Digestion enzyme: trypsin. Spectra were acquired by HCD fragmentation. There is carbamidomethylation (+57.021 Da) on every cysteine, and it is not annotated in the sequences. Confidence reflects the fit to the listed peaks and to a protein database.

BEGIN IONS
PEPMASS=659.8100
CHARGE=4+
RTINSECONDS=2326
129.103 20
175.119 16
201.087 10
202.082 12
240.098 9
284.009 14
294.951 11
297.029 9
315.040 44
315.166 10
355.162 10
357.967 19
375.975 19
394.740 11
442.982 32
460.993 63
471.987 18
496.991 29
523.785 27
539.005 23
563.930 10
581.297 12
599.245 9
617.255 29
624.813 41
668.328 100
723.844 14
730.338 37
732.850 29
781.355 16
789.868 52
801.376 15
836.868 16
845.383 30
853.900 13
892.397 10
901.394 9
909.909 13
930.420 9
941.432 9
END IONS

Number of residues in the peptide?
22 residues long.

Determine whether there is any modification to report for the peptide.
Yes. Modification list: cyclisation to pyroglutamate on the N-terminus.

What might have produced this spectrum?
1. [Gln->pyro-Glu]-QKDFDIAEQNESSDEESLRKER | 0.99

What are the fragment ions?
668.328 y11^2; 789.868 y13^2; 624.813 y10^2; 730.338 b6; 845.383 y14-NH3^2; 732.850 y12^2; 617.255 b5; 523.785 y8^2; 781.355 y13-NH3^2; 175.119 y1; 801.376 b7; 723.844 y12-H2O^2; 853.900 y14^2; 909.909 y15-NH3^2; 581.297 y9^2; 394.740 y6^2; 355.162 b3; 201.087 internal-AE; 599.245 b5-H2O; 930.420 b8

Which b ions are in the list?
b3, b5, b6, b7 and b8.

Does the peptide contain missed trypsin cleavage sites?
3 (after K2, R19 and K20).